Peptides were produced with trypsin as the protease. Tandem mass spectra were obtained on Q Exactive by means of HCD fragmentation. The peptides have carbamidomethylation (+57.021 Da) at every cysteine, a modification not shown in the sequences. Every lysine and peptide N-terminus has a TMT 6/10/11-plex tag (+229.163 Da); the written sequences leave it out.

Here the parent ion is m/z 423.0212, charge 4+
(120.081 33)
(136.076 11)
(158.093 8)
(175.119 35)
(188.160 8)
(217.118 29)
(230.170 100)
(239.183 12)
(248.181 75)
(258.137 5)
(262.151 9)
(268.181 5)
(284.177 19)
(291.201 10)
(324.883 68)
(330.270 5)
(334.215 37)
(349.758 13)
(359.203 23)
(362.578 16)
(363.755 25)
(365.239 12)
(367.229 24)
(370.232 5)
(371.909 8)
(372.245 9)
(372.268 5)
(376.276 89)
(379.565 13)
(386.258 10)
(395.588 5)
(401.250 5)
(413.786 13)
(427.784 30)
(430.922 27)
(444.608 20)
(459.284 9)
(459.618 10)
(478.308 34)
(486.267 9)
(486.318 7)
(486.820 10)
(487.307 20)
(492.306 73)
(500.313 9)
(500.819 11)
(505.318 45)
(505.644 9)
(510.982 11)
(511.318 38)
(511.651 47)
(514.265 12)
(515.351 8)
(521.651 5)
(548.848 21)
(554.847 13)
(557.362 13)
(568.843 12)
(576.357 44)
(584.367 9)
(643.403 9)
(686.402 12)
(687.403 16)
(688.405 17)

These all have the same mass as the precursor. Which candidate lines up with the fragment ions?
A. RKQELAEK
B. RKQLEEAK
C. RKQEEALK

Best fit: A

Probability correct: 0.99
Peak identities:
tag ion 230.170
b3 3+ 291.201
b4 3+ 334.215
b2-NH3 2+ 363.755
b5 3+ 371.909
b5 3+ isotope 372.245
b2 2+ 372.268
y1 376.276
b6 3+ 395.588
b3-NH3 2+ 427.784
y2-H2O 487.307
b4-NH3 2+ 492.306
b4 2+ 500.819
y2 505.318
b5-NH3 2+ 548.848
b5 2+ 557.362
y3 576.357
b6-NH3 2+ 584.367
y7-H2O 2+ 643.403